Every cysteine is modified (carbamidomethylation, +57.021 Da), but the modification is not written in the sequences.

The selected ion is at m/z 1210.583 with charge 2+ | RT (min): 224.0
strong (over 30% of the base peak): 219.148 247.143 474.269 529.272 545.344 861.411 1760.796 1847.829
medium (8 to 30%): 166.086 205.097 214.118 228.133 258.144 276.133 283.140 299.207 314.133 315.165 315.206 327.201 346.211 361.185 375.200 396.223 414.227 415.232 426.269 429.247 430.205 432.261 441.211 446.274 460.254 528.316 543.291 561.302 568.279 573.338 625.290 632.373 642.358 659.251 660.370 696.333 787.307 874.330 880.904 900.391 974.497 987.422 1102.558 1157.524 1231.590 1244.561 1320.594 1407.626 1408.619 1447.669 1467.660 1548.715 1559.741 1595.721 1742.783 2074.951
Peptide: VFVGGLSPDTSEEQIKEYFGAF, 99%
Modified residues: none | Molecular formula: C112H162N24O36 | Calculated monoisotopic mass: 2419.1584 Da | Protein: Heterogeneous nuclear ribonucleoprotein D-like (HNRNPDL, O14979) | Position in protein: 235-256 | Taxon: Homo sapiens | Measured neutral mass: 2419.151 Da | Order not fixed by the main ion series: V1-F2, P8-D9, S11-E12, K16-Y18, F19-A21
Peak labels:
166.09: y1
441.21: y4
861.41: y7
974.50: y8
1102.56: y9
1231.59: y10
1447.67: y12
1548.72: y13
1760.80: y15
880.90: y15 2+
1847.83: y16
2074.95: y19
247.14: b2
346.21: b3
460.25: b5
573.34: b6
660.37: b7
1559.74: b15
276.13: y3-H2O
1742.78: y15-H2O
642.36: b7-H2O
219.15: a2
432.26: a5
545.34: a6
632.37: a7
205.10: int FG
214.12: int VGG
228.13: int GGL
258.14: int KE
314.13: int PDT
315.17: int GGLS
327.20: int VGGL
361.19: int FVGG
568.28: int KEYF
659.25: int PDTSEE

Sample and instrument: Sample origin: Homo sapiens. Method development for a DNA pull-down combined with on-bead digestion and dimethyl labeling or label-free LC-MS/MS quantification to identify transcription factors binding specific DNA motifs. Pull-down conditions (digestion, detergent, extract and DNA amounts) are optimised with an SP1 motif, then applied to GATA1, RUNX1 and SP1 motifs in K562 cells, primary foreskin fibroblasts and PBMCs, alongside deep nuclear proteomes of K562 and PBMCs. Acquired with HCD fragmentation.